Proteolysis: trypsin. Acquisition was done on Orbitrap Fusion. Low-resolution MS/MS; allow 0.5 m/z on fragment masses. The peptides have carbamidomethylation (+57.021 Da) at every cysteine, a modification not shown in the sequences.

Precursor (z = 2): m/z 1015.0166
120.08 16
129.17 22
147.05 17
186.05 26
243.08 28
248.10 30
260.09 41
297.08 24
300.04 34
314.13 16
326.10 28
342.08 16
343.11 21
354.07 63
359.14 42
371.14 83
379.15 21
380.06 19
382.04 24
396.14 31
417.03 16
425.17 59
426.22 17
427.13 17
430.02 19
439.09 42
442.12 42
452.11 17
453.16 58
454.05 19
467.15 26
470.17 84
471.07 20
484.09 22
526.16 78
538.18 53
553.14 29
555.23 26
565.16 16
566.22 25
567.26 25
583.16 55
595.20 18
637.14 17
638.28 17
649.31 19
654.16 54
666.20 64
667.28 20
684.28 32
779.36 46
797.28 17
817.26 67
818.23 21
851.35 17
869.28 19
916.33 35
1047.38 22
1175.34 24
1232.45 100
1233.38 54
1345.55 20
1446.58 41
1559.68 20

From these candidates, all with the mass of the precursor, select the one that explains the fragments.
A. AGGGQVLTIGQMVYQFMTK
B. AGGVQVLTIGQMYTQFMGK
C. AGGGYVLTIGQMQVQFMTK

A

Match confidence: secure
Ion assignments:
1232.45	y10
470.17	b6
371.14	b5
526.16	y4
817.26	y6
666.20	b8-H2O
354.07	b5-NH3
453.16	b6-NH3
583.16	b7
654.16	y5
1233.38	y10 isotope
779.36	b9-H2O
442.12	a6
1446.58	y12
916.33	y7
684.28	b8
248.10	y2
243.08	b4
186.05	b3
555.23	a7
566.22	b7-NH3
1175.34	y9
1047.38	y8
379.15	y3
818.23	y6 isotope
343.11	a5
1345.55	y11
1559.68	y13
471.07	b6 isotope
454.05	b6-NH3 isotope
637.14	y5-NH3
797.28	b9
147.05	y1
452.11	b6-H2O
565.16	b7-H2O
120.08	immonium F